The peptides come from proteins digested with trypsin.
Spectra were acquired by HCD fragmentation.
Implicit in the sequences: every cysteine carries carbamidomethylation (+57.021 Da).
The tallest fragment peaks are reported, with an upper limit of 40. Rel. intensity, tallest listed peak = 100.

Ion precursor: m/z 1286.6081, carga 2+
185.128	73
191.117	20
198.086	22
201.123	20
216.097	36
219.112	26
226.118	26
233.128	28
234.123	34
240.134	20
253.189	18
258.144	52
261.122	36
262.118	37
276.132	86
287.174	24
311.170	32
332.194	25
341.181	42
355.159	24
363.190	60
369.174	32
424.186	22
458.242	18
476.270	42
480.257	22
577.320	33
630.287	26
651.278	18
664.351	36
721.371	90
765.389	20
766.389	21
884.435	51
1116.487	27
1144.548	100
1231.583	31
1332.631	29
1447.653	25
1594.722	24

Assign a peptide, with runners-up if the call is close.
LAFQSGINFFDTSPYYGSTLSEK
Conf.: 90%

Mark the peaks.
- 363.190: y(3)+
- 476.270: y(4)+
- 577.320: y(5)+
- 664.351: y(6)+
- 721.371: y(7)+
- 884.435: y(8)+
- 1144.548: y(10)+
- 1231.583: y(11)+
- 1332.631: y(12)+
- 1447.653: y(13)+
- 1594.722: y(14)+
- 185.128: b(2)+
- 332.194: b(3)+
- 258.144: y(2)-H2O+
- 191.117: AF-CO internal
- 198.086: QS-H2O internal
- 201.123: LS internal
- 216.097: QS internal
- 219.112: AF internal
- 233.128: PY-CO internal
- 234.123: NF-CO internal
- 261.122: PY internal
- 262.118: NF internal
- 276.132: FQ internal
- 424.186: PYY internal

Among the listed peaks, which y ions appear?
y3, y4, y5, y6, y7, y8, y10, y11, y12, y13 and y14.

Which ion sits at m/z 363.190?
Assignment for m/z 363.190: y(3)+, i.e. the last 3 residues (SEK), charge 1+.

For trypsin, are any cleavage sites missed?
The peptide contains none.